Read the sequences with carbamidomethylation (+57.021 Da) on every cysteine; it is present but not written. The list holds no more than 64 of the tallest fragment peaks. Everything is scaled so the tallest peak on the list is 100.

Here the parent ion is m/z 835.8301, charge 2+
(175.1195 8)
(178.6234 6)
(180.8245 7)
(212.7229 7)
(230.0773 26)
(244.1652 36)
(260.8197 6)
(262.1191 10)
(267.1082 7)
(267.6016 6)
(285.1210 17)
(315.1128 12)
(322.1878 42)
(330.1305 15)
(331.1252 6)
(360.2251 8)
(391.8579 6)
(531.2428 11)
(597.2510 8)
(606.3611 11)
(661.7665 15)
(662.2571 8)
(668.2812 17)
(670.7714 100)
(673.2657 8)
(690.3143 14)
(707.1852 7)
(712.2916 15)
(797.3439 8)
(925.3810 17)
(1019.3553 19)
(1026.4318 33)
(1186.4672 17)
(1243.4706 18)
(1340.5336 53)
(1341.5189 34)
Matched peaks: y11++ 670.7714; y11 1340.5336; y2 322.1878; y8 1026.4318; b2 230.0773; y10 1243.4706; y7 925.3810; y5 668.2812; y9 1186.4672; y12-H2O++ 712.2916; y11-H2O++ 661.7665; internal PGC 315.1128; y4 597.2510; internal PGCTQE 673.2657; y1 175.1195; y11-NH3++ 662.2571; b3 331.1252
Top candidate: DNTPGCTQEACDFR [99%]
Chemical formula: C65H99N21O27S2
Monoisotopic mass: 1669.6461 Da
Protein match: thioredoxin-dependent peroxiredoxin (aq_495, O66785)
Location: 43-56
Taxon: Aquifex aeolicus
Measured neutral mass: 1669.646 Da
Order not shown by the fragments: D1-N2, Q8-E9, C11-D12

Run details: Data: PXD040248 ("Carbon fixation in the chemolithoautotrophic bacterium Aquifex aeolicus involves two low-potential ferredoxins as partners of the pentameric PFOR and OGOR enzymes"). Sampled organism(s): Aquifex aeolicus. Conditions of this sample: strain: VF5; material: cells; medium: SME mineral medium with thiosulfate under H2/CO2; time: late exponential phase; extract: total protein extract (5% SDS), S-Trap digestion. Digestion was done with trypsin. Acquisition details: instrument Q Exactive, fragmentation HCD.